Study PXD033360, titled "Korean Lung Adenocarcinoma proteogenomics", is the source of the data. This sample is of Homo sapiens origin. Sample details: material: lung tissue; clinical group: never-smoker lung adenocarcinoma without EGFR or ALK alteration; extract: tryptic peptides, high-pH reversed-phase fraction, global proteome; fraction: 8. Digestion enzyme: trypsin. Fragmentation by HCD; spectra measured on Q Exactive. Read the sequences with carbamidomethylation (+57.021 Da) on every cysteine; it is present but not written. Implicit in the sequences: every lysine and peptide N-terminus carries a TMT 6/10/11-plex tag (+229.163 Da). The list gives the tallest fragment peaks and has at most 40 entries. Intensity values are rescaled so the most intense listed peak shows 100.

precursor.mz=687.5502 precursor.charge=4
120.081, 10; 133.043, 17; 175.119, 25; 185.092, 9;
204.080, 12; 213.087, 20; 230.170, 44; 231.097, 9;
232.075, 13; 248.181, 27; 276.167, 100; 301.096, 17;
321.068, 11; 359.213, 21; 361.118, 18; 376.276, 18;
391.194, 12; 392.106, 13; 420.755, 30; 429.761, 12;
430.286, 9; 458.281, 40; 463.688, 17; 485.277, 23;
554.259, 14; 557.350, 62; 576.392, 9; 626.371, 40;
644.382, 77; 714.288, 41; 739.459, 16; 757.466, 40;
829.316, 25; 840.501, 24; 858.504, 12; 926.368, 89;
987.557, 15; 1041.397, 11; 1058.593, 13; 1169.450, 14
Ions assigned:
ion	m/z
C(cam) immonium	133.043
y1	175.119
int. DP-28	185.092
int. AC-28	204.080
int. DP	213.087
tag ion	230.170
int. TE	231.097
int. AC	232.075
y2	276.167
int. CC	321.068
b1	359.213
int. EAC	361.118
y3	391.194
int. ACC	392.106
a2	430.286
b2	458.281
y7(2+)	463.688
y4	554.259
b3	557.350
b4-18	626.371
b4	644.382
y5	714.288
b5-18	739.459
b5	757.466
y6	829.316
b6-18	840.501
y7	926.368
b7	987.557
y8	1041.397
b8	1058.593
y10	1169.450
Top hit: EVVSLTEACCAEGADPDCYDTR (confident)
Mods: only the fixed ones | Formula: C108[13C]4H176N29[15N]O44S3 | Calculated monoisotopic mass: 2746.1723 Da | Precursor mass error: -0.2 ppm | Matched intensity: 85% | Residues the ladder does not order: T6-E7, C9-E12, G13-A14